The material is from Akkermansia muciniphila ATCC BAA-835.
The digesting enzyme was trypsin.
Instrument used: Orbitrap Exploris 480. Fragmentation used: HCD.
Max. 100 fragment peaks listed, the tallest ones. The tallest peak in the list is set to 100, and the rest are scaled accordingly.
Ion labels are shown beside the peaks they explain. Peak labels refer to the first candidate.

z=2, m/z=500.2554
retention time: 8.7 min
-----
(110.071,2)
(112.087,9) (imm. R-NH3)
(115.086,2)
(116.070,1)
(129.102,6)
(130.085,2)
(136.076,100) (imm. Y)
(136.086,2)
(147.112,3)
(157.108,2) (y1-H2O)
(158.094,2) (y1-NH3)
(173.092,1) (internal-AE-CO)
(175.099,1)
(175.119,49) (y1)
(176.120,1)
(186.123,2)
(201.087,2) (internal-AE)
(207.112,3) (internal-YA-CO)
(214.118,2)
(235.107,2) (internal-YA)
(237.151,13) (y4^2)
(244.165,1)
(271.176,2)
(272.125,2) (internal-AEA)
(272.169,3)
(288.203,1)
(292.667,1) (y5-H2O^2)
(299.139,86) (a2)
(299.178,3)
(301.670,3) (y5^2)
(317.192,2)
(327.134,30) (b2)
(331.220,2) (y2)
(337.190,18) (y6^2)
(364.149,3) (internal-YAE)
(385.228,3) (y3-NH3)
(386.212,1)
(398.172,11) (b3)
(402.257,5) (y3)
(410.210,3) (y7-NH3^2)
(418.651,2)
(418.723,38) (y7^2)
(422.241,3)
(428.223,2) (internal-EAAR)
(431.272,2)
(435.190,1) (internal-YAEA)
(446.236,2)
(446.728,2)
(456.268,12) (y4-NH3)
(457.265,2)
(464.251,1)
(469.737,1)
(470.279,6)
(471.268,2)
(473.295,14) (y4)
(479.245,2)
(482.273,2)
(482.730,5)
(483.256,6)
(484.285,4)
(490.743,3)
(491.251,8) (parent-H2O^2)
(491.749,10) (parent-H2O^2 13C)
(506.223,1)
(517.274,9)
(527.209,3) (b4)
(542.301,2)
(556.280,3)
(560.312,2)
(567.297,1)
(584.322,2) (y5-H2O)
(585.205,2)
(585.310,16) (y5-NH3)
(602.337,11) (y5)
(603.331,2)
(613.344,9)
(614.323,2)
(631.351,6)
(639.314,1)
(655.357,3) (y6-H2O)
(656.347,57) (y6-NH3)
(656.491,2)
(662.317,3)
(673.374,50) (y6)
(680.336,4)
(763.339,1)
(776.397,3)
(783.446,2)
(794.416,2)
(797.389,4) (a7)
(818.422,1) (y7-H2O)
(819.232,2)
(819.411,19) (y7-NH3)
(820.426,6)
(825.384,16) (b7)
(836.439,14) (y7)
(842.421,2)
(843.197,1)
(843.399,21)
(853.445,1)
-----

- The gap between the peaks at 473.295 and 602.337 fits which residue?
  Here the gap is 129.042, a match for glutamate (E) with its residue mass of 129.043.

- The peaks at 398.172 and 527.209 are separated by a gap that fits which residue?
  Here the gap is 129.037, a match for glutamate (E) with its residue mass of 129.043.

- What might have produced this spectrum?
  YYAEAARR (0.99)

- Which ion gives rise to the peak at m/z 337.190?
  The ion observed at m/z 337.190 is y6^2. It represents the last 6 residues (AEAARR), charge 2+.

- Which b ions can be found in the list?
  b2, b3, b4 and b7.

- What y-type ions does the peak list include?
  y1, y2, y3, y4, y5, y6 and y7.